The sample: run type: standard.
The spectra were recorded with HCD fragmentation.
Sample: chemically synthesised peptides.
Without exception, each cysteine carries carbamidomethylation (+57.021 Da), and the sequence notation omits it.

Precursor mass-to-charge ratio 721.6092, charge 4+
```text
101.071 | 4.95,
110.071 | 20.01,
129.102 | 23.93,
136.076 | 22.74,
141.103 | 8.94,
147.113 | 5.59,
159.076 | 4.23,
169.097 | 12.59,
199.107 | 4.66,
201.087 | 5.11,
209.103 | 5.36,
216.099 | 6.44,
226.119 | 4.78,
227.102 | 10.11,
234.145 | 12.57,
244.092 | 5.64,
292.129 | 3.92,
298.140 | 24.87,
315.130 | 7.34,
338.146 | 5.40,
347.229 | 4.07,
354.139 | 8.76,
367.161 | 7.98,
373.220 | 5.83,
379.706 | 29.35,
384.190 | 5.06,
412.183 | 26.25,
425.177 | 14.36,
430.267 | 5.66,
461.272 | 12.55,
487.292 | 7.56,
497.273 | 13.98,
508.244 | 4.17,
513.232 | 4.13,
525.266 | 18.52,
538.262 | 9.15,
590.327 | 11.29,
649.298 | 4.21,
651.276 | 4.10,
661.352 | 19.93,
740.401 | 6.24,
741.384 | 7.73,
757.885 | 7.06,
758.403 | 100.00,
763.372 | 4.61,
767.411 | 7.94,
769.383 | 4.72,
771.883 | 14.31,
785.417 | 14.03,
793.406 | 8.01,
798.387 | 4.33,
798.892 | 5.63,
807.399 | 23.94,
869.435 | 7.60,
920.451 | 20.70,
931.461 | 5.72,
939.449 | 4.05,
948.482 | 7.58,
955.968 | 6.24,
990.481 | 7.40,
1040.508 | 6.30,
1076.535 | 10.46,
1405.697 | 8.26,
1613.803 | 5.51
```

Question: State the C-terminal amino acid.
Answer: The residue is lysine (K).

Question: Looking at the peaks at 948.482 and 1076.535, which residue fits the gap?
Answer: Spacing 128.053 -> glutamine (Q), residue mass 128.059.

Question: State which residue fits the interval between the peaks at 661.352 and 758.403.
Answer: The spacing comes out at 97.051. That corresponds to proline (P), residue mass 97.053.

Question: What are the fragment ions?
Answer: 147.113 -> y1 | 234.145 -> y2 | 347.229 -> y3 | 461.272 -> y4 | 661.352 -> y6 | 758.403 -> y7 | 379.706 -> y7++ | 430.267 -> b4 | 487.292 -> b5 | 785.417 -> b9 | 948.482 -> b10 | 1076.535 -> b11 | 1405.697 -> b14 | 771.883 -> b15++ | 1613.803 -> b16 | 807.399 -> b16++ | 920.451 -> b18++ | 955.968 -> b19++ | 129.102 -> y1-H2O | 740.401 -> y7-H2O | 741.384 -> y7-NH3 | 869.435 -> y8-NH3 | 767.411 -> b9-H2O | 931.461 -> b10-NH3 | 763.372 -> b15-NH3++ | 798.387 -> b16-H2O++ | 798.892 -> b16-NH3++ | 990.481 -> b20-H2O++ | 141.103 -> internal AP-CO | 159.076 -> internal AS | 169.097 -> internal AP | 199.107 -> internal PE-CO | 201.087 -> internal EA | 209.103 -> internal HA | 216.099 -> internal SQ | 226.119 -> internal QP | 227.102 -> internal PE | 244.092 -> internal EN | 292.129 -> internal YQ | 298.140 -> internal APE | 315.130 -> internal AEN | 338.146 -> internal EHA | 354.139 -> internal SEH | 384.190 -> internal ASQP | 412.183 -> internal PAEN | 425.177 -> internal SEHA | 513.232 -> internal PEASQ | 525.266 -> internal PAENI | 101.071 -> immonium Q | 110.071 -> immonium H | 136.076 -> immonium Y

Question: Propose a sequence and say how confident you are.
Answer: KTSLGPGGSYQISEHAPEASQPAENISK, probability 99%